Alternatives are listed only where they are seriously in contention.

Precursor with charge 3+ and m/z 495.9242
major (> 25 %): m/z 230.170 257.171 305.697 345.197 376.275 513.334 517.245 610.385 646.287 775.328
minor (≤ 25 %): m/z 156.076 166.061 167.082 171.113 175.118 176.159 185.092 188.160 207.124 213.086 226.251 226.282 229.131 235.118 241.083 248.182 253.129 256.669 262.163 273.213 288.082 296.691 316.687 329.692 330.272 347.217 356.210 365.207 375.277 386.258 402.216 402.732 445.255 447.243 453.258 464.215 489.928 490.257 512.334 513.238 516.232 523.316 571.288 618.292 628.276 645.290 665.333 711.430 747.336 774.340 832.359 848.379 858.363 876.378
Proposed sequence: (tmt)-N(deam)GDEETPHK(tmt)
Estimated probability: 0.99
Next best: -
PTMs: a TMT 6/10/11-plex tag on the N-terminus, deamidation on N1 and a TMT 6/10/11-plex tag on K9
Chemical formula: C57[13C]8H102N14[15N]2O23
Calculated mass: 1484.7513 Da
Precursor error: -0.3 ppm
Explained intensity: 82%
Backbone bonds with an ion: 8 of 8
Source protein: Protein O-mannosyl-transferase TMTC3 (TMTC3, Q6ZXV5)
Precursor neutral mass: 1484.751 Da
Order not shown by the fragments: none
Explained peaks: internal PH-CO at 207.124, tag ion at 230.170, internal PH at 235.118, y2^2 at 257.171, y3^2 at 305.697, b1 at 345.197, y4-H2O^2 at 347.217, y1 at 376.275, b2 at 402.216, y2 at 513.334, b3 at 517.245, y8^2 at 571.288, y3 at 610.385, a4 at 618.292, b4-H2O at 628.276, b4 at 646.287, y4 at 711.430, a5 at 747.336, b5 at 775.328, a6 at 848.379, b6-H2O at 858.363, b6 at 876.378

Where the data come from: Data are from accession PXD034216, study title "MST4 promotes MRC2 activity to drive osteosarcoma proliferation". Sample from Homo sapiens. Sample details: strain: SaOS-2; material: osteosarcoma cells; tmt mix: MST4 overexpression and empty vector control, three replicates each. Cleavage enzyme: trypsin. Tandem mass spectra were obtained on Orbitrap Fusion by means of HCD fragmentation.